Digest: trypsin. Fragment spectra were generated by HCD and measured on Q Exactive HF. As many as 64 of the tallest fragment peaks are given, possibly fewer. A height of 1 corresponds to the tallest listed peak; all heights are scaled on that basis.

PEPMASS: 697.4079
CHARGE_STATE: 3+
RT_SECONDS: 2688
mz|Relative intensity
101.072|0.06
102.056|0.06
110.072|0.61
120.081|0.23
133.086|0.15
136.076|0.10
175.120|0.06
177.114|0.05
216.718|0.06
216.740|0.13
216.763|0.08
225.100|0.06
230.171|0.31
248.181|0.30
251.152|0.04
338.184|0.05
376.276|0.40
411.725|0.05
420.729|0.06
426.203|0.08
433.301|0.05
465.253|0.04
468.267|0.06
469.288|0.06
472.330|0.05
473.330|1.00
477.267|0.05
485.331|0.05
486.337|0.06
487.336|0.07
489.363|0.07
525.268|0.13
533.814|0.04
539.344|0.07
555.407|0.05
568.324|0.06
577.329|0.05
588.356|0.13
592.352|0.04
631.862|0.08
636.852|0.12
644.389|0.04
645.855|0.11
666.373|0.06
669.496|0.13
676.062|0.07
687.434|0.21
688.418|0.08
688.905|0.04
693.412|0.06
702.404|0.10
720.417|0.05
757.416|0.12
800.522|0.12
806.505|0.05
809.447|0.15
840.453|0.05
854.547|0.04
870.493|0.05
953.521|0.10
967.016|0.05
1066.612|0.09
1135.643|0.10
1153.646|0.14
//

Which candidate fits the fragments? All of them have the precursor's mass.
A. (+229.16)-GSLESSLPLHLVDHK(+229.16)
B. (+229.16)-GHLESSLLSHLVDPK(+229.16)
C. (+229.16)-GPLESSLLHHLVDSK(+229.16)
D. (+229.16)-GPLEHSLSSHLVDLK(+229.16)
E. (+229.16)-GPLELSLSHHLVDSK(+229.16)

B, that is, (+229.16)-GHLESSLLSHLVDPK(+229.16).

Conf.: confident, 99%
Peak annotations: 376.276 y1 | 473.330 y2 | 588.356 y3 | 687.434 y4 | 800.522 y5 | 469.288 y6++ | 666.373 b4 | 840.453 b6 | 420.729 b6++ | 953.521 b7 | 477.267 b7++ | 1066.612 b8 | 533.814 b8++ | 1153.646 b9 | 577.329 b9++ | 645.855 b10++ | 702.404 b11++ | 809.447 b13++ | 411.725 b6-H2O++ | 468.267 b7-H2O++ | 1135.643 b9-H2O | 568.324 b9-H2O++ | 636.852 b10-H2O++ | 225.100 int SH | 251.152 int HL | 338.184 int LSH | 102.056 Imm-E | 110.072 Imm-H | 230.171 whole tag